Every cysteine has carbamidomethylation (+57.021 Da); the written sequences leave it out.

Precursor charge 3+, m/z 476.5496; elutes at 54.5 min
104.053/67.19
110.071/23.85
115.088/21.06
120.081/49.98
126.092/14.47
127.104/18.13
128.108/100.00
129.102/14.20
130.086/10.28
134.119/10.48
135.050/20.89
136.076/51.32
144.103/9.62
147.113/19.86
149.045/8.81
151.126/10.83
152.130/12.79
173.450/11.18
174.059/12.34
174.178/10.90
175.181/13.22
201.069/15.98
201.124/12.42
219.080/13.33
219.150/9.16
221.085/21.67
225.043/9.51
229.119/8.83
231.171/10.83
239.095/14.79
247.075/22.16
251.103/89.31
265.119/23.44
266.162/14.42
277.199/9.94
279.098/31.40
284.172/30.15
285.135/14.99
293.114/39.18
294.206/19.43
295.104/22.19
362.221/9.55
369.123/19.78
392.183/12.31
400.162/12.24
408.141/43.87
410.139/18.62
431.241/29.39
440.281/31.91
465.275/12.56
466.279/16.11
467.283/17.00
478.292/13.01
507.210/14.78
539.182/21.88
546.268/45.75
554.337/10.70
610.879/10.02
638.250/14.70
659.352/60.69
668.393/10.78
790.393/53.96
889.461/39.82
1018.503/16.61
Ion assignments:
y1 147.113
y2 284.172
y3 431.241
y4 546.268
y5 659.352
y6 790.393
y7 889.461
y8 1018.503
b2 247.075
b3 410.139
b4 539.182
b5 638.250
y1-H2O 129.102
y1-NH3 130.086
y2-H2O 266.162
a2 219.080
int(EV-CO) 201.124
int(EV) 229.119
int(DY-CO) 251.103
int(YE-CO) 265.119
int(DY) 279.098
int(FH) 285.135
int(YE) 293.114
int(YEV) 392.183
int(DFH) 400.162
int(DYE) 408.141
int(DYEV) 507.210
imm(M) 104.053
imm(H) 110.071
imm(F) 120.081
imm(Y) 136.076
Best candidate: MDYEVMLDFHK
P(correct): 99%
Modifications: none
Elemental formula: C64H94N14O19S2
Calculated mass: 1426.6261 Da
Error: +0.6 ppm
Share of listed intensity explained: 62%
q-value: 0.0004
Stretches of unproven order: M1-D2

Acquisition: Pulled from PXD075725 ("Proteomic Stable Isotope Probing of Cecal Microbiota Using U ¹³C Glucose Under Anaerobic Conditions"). Experimental condition: organism: mouse cecal microbiota; treatment: 100% U-13C glucose labelling; medium: deoxygenated M9 medium with 0.3 g/L sodium thioglycolate; setting: anaerobic incubation. Enzyme: trypsin. Instrument = Orbitrap Fusion Lumos; fragmentation = HCD.